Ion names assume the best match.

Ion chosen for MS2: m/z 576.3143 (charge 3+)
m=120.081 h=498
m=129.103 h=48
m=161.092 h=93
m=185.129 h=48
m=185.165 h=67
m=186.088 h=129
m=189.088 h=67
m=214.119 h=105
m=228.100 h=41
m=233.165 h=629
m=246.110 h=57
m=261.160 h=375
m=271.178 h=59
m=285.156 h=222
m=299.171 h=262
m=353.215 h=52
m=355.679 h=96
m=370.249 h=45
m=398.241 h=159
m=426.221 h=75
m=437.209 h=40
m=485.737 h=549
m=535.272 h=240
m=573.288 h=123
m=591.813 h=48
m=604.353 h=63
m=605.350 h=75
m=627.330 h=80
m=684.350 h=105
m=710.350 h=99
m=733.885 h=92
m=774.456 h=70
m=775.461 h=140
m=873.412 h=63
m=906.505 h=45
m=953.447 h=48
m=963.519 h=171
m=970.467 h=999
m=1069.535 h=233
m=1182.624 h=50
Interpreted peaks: y3 at 426.221; y4 at 573.288; y5 at 710.350; y5++ at 355.679; y6 at 873.412; y6++ at 437.209; y7 at 970.467; y7++ at 485.737; y8 at 1069.535; y8++ at 535.272; y9 at 1182.624; y9++ at 591.813; y10++ at 627.330; y11++ at 684.350; y12++ at 733.885; b2 at 261.160; y7-NH3 at 953.447; a2 at 233.165; int. AI at 185.129; int. NA at 186.088; int. VN at 214.119; int. VNA at 285.156; int. NAI at 299.171; int. LVNA at 398.241; imm F at 120.081
Candidate: FLVNAIVPYHFHNR
How sure: 99%
Mods: none | Precursor error: +6.2 ppm | Matched intensity: 83% | Bonds covered: 10 of 13 | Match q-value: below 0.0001 | Source protein: Transporter (Celly_0908, F0RDJ2) | Protein positions: 97-110 | Taxon: Cellulophaga lytica

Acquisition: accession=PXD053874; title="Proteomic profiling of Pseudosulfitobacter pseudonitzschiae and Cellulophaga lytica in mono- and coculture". The study's record names Cellulophaga lytica and Pseudosulfitobacter pseudonitzschiae. Sample details: material: cells from agar colonies; medium: RMAR agar (1.2% agar). Digest: trypsin. Mass spectrometer Orbitrap Exploris 480, fragmentation HCD.